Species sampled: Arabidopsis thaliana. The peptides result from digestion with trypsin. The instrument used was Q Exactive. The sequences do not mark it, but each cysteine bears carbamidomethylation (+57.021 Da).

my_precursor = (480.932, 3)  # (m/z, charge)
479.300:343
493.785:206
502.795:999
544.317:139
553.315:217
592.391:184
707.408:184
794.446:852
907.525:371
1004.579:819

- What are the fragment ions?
  479.30: y4
592.39: y5 +I
707.41: y6 +D
794.45: y7 +S
907.53: y8 +L
1004.58: y9 +P
502.80: y9 2+
553.32: y10 2+ +T
493.79: y9-H2O 2+
544.32: y10-H2O 2+

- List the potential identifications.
  1) FSTTPLSDIFKGK (0.99)